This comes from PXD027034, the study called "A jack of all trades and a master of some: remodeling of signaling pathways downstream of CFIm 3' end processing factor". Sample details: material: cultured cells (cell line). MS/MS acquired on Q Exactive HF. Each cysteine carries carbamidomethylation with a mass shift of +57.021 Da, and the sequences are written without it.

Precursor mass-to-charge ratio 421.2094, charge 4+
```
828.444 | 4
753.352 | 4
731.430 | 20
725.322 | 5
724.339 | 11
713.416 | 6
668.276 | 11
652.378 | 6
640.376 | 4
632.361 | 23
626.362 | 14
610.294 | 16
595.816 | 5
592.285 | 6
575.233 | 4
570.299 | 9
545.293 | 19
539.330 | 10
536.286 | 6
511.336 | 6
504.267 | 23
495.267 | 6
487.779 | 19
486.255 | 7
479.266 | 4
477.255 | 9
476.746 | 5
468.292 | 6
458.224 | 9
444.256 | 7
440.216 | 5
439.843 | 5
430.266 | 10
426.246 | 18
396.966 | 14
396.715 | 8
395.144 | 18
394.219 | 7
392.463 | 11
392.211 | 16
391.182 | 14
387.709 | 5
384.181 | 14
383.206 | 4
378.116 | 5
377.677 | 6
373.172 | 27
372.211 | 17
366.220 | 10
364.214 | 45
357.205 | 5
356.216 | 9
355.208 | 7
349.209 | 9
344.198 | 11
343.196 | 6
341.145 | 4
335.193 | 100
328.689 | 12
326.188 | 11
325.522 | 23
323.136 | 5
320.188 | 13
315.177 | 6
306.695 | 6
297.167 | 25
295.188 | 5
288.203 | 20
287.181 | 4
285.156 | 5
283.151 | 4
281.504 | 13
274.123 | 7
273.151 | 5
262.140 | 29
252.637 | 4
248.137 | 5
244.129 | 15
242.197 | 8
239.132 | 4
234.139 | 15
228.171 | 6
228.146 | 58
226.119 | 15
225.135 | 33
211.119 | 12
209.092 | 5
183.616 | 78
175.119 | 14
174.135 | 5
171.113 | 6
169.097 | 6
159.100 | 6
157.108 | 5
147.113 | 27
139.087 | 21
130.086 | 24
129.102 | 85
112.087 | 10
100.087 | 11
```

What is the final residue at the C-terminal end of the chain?
Lysine (K).

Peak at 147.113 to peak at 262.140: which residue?
Gap of 115.027 observed, consistent with residue mass 115.027 for aspartate (D).

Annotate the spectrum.
y1 +K (147.113), y2 +D (262.140), y3 +E (391.182), y4 +I (504.267), y4++ (252.637), y5 +K (632.361), y6 +V (731.430), y6++ (366.220), y7++ +K (430.266), y7+++ (287.181), y8++ +D (487.779), y8+++ (325.522), y9++ +D (545.293), y10++ +T (595.816), b2 +AR (228.146), b3 +S[+79.9663] (395.144), y1-H2O (129.102), y1-NH3 (130.086), y2-H2O (244.129), y3-H2O (373.172), y4-H2O (486.255), y6-H2O (713.416), y8-NH3++ (479.266), y9-H2O++ (536.286), b2-NH3 (211.119), b3-H3PO4 (297.167), b3-NH3 (378.116), b4-H3PO4 (394.219), b5-H3PO4 (495.267), b5-H2O (575.233), b5-H3PO4++ (248.137), b6-H3PO4 (610.294), b7-H3PO4 (725.322), b9-H3PO4++ (476.746), p-H3PO4++++ (396.715), int DKV (343.196), int DDKV (458.224), Imm-R-NH3 (112.087), p-H3PO4++++ 13C (396.966)

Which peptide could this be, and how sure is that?
ARS[+79.9663]PTDDKVKIEDK - almost certain

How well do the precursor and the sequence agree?
m/z (calc) = 421.2094; error = +0.1 ppm.

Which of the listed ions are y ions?
y1, y2, y3, y4, y5, y6, y7, y8, y9 and y10.